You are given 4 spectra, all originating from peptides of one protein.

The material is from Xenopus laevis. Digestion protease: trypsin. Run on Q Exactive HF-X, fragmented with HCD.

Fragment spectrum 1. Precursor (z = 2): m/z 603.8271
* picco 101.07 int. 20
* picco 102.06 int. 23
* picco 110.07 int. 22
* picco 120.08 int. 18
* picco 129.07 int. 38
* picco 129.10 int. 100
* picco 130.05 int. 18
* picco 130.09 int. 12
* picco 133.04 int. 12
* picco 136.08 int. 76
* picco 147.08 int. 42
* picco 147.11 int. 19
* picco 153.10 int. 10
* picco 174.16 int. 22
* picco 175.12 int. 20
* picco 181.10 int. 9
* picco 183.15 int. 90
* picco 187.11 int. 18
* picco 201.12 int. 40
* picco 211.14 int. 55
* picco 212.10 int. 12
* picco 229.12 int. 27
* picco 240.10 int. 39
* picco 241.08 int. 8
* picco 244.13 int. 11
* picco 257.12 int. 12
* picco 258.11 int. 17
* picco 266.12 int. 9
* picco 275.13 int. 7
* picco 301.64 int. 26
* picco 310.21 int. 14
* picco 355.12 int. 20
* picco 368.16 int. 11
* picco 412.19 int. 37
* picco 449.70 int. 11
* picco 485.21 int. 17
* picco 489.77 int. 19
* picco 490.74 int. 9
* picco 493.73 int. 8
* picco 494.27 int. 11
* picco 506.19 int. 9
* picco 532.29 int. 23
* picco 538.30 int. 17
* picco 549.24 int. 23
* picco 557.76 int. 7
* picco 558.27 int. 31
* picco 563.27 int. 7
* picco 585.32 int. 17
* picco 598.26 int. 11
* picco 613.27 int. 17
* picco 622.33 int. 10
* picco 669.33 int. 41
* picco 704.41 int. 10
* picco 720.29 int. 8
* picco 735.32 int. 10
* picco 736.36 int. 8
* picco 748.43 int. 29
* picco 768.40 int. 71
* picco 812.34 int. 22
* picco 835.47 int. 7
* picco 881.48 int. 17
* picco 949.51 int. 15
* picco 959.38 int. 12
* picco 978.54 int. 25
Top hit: VEPIVSAVHQQ
Conf.: very high, 99%
Identified fragments:
immonium Q: 101.07
immonium E: 102.06
immonium H: 110.07
y1-H2O: 129.07
y1-NH3: 130.05
y1: 147.08
a2: 201.12
b2: 229.12
y2-H2O: 257.12
y2-NH3: 258.11
y2: 275.13
PIV internal: 310.21
y3: 412.19
y9++: 489.77
y6: 669.33
y7: 768.40
y8: 881.48
y9: 978.54

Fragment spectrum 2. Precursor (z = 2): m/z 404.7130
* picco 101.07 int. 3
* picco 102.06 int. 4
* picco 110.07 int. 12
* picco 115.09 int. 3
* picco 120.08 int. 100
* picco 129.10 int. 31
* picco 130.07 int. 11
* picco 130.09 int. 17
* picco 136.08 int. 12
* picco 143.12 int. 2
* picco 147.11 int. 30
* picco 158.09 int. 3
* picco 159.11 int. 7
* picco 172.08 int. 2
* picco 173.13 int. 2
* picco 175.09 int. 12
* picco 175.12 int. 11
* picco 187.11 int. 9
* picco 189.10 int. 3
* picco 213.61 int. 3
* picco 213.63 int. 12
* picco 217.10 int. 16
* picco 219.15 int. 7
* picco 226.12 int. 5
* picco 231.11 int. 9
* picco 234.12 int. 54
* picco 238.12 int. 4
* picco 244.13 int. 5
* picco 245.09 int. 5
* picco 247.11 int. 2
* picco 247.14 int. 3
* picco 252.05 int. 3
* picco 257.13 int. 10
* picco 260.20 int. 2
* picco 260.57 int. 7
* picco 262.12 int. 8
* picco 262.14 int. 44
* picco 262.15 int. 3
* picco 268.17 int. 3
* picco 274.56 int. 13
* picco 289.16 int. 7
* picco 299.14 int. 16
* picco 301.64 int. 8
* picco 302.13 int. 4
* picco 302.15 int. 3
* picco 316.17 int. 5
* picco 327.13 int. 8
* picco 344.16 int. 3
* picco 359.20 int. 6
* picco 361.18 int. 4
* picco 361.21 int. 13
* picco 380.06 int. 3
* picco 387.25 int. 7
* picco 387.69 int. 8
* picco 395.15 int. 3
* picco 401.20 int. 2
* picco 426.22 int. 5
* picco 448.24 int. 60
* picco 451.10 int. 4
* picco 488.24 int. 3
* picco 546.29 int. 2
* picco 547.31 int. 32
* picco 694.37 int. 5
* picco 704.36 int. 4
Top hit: NFVSVDK
Conf.: very high, 99%
Identified fragments:
immonium F: 120.08
y1-H2O: 129.10
y1-NH3: 130.09
y1: 147.11
VS-CO internal: 159.11
VS internal: 187.11
FV-CO internal: 219.15
a2: 234.12
y2-H2O: 244.13
b2-NH3: 245.09
FV internal: 247.14
b2: 262.12
y2: 262.14
SVD internal: 302.13
b3-NH3: 344.16
b3: 361.18
y3: 361.21
VSVD internal: 401.20
y4: 448.24
y5: 547.31
y6: 694.37

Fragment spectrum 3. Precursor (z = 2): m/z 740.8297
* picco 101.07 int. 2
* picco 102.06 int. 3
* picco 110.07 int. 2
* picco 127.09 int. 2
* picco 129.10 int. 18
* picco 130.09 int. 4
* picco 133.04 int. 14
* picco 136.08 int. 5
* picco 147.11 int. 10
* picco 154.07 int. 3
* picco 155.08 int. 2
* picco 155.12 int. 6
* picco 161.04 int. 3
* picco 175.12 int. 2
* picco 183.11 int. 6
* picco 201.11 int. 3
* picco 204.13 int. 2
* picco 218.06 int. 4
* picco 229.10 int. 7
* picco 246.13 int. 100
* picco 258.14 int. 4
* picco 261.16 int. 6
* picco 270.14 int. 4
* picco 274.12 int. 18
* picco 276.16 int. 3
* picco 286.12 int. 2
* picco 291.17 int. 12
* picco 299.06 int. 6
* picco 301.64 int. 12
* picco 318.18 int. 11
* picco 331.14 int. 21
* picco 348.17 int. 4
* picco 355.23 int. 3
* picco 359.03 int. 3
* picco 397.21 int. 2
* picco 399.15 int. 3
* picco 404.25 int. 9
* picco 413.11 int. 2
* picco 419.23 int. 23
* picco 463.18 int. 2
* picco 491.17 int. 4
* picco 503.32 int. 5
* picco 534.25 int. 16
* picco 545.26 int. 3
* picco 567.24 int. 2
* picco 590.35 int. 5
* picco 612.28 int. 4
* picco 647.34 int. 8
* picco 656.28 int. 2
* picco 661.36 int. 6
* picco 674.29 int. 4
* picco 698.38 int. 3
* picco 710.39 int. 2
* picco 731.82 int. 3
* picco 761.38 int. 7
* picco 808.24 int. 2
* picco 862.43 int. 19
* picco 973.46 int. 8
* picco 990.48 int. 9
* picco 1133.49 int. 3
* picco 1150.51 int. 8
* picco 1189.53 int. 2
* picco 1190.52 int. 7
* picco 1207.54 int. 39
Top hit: C(cam)LGC(cam)QTNLDTGNK
Conf.: very high, 99%
Identified fragments:
immonium Q: 101.07
y1-H2O: 129.10
y1-NH3: 130.09
a1: 133.04
y1: 147.11
GC(cam) internal: 218.06
a2: 246.13
y2: 261.16
b2: 274.12
y3: 318.18
b3: 331.14
y4: 419.23
a4: 463.18
b4: 491.17
y5: 534.25
y10-NH3++: 567.24
y6: 647.34
precursor-H2O++: 731.82
y7: 761.38
y8: 862.43
y9-NH3: 973.46
y9: 990.48
y10-NH3: 1133.49
y10: 1150.51
y11-H2O: 1189.53
y11-NH3: 1190.52
y11: 1207.54

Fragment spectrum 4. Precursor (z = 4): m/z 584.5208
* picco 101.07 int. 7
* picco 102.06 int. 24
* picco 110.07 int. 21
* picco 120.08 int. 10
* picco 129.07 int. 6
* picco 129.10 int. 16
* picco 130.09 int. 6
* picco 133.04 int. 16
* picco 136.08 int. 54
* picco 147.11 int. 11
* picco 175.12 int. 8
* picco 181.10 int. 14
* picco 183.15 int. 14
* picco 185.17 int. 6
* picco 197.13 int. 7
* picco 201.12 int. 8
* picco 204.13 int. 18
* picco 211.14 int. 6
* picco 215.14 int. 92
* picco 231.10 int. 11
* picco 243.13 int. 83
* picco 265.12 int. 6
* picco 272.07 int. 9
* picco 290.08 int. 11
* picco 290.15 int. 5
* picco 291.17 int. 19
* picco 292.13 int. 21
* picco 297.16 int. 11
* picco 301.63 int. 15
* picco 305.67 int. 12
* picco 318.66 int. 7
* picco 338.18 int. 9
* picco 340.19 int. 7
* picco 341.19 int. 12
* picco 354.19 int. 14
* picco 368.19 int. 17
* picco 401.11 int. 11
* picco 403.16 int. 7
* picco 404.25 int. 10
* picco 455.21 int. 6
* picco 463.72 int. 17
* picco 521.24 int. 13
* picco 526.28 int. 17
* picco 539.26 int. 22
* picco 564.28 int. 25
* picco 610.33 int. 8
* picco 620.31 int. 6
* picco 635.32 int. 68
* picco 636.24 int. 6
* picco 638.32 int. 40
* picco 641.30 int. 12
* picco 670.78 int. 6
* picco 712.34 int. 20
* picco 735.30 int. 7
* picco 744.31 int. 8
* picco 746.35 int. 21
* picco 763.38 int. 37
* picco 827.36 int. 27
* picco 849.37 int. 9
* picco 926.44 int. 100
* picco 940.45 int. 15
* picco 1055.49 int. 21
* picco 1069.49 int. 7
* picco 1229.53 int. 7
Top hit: SIHSNVPLEEC(cam)ELDAN(deam)GQHGK
Conf.: very high, 99%
Identified fragments:
immonium Q: 101.07
immonium E: 102.06
immonium H: 110.07
y1-H2O: 129.10
y1-NH3: 130.09
immonium C(cam): 133.04
y1: 147.11
b2: 201.12
y2: 204.13
b3: 338.18
PLE internal: 340.19
y3: 341.19
b7++: 368.19
C(cam)EL internal: 403.16
b5-H2O: 521.24
y5: 526.28
b5: 539.26
a6: 610.33
b6-H2O: 620.31
b6: 638.32
y6: 641.30
y12-H2O++: 670.78
y7: 712.34
y13-H2O++: 735.30
y13++: 744.31
y8: 827.36
y15++: 849.37
y9: 940.45
y10: 1069.49
y11: 1229.53

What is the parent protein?
Kininogen 1 L homeolog precursor (kng1.L, Q5XKA7).

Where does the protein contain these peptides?
VEPIVSAVHQQ (131-141), CLGCQTNLDTGNK (142-154), SIHSNVPLEECELDANGQHGK (209-229), NFVSVDK (292-298).

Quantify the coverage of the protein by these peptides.
Of 586 residues, they cover 52 (9%).